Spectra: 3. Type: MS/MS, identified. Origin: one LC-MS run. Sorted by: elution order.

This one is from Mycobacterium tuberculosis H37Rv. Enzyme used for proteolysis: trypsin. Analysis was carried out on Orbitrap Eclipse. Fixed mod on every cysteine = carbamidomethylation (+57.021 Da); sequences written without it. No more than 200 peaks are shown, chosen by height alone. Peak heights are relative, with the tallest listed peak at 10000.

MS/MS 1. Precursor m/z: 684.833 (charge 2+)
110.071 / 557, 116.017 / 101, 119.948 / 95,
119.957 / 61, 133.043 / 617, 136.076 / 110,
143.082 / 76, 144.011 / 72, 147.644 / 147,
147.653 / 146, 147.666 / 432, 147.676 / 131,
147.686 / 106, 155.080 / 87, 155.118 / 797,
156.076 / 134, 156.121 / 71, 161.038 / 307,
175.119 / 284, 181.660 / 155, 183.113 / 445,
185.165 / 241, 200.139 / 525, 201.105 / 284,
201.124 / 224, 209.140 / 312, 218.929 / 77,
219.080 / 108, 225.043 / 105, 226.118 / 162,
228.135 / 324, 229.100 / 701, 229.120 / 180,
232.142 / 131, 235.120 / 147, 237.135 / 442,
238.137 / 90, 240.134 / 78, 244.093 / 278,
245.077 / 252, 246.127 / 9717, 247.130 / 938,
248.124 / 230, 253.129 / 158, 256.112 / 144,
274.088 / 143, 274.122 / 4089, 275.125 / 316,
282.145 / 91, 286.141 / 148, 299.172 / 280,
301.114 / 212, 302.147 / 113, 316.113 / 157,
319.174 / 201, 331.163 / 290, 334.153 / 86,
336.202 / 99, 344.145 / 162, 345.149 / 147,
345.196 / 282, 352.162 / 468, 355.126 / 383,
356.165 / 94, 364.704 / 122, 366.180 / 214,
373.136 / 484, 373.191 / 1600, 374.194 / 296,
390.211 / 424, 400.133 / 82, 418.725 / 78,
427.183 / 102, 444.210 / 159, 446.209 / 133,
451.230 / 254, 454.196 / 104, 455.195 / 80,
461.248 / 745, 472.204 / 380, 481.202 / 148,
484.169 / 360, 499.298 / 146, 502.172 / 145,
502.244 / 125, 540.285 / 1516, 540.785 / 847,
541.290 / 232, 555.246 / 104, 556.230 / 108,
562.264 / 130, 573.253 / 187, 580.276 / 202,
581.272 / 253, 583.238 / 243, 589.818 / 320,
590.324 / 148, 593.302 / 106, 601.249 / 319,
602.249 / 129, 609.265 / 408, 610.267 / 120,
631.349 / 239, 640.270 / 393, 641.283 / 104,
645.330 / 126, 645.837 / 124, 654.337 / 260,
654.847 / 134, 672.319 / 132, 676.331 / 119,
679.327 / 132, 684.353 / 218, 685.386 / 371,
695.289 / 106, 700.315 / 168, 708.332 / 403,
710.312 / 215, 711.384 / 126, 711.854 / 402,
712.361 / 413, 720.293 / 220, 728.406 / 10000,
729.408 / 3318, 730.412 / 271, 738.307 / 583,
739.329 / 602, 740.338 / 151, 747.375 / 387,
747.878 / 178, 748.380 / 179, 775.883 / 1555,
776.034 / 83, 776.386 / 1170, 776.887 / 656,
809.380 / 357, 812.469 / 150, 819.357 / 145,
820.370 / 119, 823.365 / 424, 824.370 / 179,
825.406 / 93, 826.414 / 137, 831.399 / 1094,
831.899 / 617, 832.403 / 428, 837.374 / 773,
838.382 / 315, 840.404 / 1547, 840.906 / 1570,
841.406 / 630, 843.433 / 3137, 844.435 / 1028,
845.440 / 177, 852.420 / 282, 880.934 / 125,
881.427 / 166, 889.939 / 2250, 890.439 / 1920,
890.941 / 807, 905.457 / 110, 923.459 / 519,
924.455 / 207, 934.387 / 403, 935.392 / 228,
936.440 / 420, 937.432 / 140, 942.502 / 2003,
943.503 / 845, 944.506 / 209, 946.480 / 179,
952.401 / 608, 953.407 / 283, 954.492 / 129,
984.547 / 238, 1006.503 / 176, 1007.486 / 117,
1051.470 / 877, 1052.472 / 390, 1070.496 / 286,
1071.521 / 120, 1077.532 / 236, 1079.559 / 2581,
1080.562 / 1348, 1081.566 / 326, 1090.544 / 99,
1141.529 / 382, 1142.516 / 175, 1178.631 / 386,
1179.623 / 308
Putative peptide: NLAM(+15.99)ALVGDHPGAS - very likely, 90%
Elemental formula: C57H93N17O20S
Annotation: 331.163 y4, 640.270 y7 +GDH, 739.329 y8 +V, 852.420 y9 +L, 923.459 y10 +A, 1070.496 y11 +M(+15.99), 1141.529 y12 +A, 228.135 b2 +NL, 299.172 b3 +A, 446.209 b4 +M(+15.99), 905.457 y10-H2O, 1077.532 y12-CH4SO, 562.264 y12-H2O 2+, 282.145 b3-NH3, 711.384 b7-H2O, 712.361 b7-NH3, 200.139 a2, 110.071 imm(H), 740.338 y8 isotope, 924.455 y10 isotope
Apparently also in the isolation window: CLVEGADEVHVDPGIAASGR/3 at m/z 684.66, with 175.119 y1, 232.142 y2, 274.122 b2, 319.174 y3, 373.191 b3, 390.211 y4, 461.248 y5, 631.349 y7, 728.406 y8, 843.433 y9, 942.502 y10, 1079.559 y11, 1178.631 y12

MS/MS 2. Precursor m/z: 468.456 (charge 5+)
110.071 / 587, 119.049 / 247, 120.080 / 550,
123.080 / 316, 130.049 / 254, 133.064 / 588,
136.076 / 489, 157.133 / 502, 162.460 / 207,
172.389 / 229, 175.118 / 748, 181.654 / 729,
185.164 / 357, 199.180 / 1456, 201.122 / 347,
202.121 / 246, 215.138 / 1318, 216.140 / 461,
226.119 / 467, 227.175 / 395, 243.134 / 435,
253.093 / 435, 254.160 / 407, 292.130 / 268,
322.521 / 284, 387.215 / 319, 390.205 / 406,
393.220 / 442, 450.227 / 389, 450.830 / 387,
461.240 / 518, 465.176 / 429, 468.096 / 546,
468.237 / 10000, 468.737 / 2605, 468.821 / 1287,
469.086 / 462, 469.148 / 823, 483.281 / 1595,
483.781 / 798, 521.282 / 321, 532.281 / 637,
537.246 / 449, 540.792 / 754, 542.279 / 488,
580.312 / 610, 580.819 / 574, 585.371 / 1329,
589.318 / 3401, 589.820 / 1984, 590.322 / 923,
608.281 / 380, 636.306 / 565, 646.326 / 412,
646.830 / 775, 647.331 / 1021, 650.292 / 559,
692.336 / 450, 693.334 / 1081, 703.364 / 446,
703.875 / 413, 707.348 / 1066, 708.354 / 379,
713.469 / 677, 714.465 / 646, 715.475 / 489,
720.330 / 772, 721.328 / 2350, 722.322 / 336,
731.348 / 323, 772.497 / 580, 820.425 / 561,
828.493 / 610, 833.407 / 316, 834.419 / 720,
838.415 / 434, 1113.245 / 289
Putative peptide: LLVAHGGVDALDPDHDKPSLIR - very likely, 90%
Elemental formula: C103H168N30O32
Annotation: 175.118 y1 +R, 585.371 y5, 713.469 y6 +K, 828.493 y7 +D, 483.281 y8 2+ +H, 322.521 y8 3+, 540.792 y9 2+ +D, 589.318 y10 2+ +P, 393.220 y10 3+, 646.830 y11 2+ +D, 703.364 y12 2+ +L, 227.175 b2 +LL, 532.281 y9-NH3 2+, 580.312 y10-H2O 2+, 199.180 a2, 465.176 DPDH internal, 110.071 imm(H), 483.781 y8 2+ isotope, 580.819 y10-H2O 2+ isotope, 589.820 y10 2+ isotope, 590.322 y10 2+ 2nd isotope, 647.331 y11 2+ isotope

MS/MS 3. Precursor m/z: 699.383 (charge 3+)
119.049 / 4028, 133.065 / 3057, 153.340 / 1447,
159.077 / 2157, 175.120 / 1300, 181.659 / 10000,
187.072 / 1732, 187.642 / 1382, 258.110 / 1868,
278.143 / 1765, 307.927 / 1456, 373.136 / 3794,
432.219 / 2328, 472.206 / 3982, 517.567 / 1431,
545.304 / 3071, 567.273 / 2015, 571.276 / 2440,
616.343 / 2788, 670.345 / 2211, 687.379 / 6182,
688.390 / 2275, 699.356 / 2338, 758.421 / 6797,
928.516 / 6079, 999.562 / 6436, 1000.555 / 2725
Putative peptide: DAADVVVIGTGVAGLAAALAADR - near certain, 99%
Elemental formula: C90H154N26O31
Annotation: 175.120 y1 +R, 432.219 y4 +AAD, 545.304 y5 +L, 616.343 y6 +A, 687.379 y7 +A, 758.421 y8 +A, 928.516 y10 +GL, 999.562 y11 +A, 187.072 b2 +DA, 258.110 b3 +A, 373.136 b4 +D, 472.206 b5 +V, 571.276 b6 +V, 670.345 b7 +V, 159.077 a2